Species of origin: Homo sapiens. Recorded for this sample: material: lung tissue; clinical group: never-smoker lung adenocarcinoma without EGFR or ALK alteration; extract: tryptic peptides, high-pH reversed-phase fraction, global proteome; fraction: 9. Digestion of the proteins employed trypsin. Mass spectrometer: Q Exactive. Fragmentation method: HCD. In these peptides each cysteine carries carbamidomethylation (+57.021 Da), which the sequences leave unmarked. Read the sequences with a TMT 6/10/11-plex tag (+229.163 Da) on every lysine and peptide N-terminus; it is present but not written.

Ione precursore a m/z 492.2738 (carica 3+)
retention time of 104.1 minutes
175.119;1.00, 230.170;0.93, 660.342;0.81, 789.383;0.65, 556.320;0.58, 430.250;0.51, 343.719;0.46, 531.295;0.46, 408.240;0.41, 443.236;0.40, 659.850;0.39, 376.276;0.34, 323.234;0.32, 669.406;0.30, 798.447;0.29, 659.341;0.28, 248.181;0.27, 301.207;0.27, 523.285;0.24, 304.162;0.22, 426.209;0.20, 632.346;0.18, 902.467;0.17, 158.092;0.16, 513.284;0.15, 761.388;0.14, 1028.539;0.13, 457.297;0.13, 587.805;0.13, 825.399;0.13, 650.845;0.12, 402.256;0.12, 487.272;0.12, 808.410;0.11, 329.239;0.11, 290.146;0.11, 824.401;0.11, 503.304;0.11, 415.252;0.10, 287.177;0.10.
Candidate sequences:
1. AETEELIRER | 0.99
Precursor mass error: +0.4 ppm
Matched intensity: 77%
Cleavages seen: 8 of 9
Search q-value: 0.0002
Species: Homo sapiens
Measured neutral mass: 1473.800 Da
Fragment assignments:
158.092: y1-NH3
175.119: y1
230.170: whole tag
287.177: y4 2+
301.207: b1
304.162: y2
343.719: y5 2+
402.256: a2
408.240: y6 2+
430.250: b2
443.236: y3-NH3
503.304: a3
513.284: b3-H2O
523.285: y8 2+
531.295: b3
556.320: y4-NH3
587.805: y9 2+
632.346: a4
650.845: b9 2+
660.342: b4
669.406: y5-NH3
761.388: a5
789.383: b5
798.447: y6-NH3
902.467: b6
1028.539: y8-NH3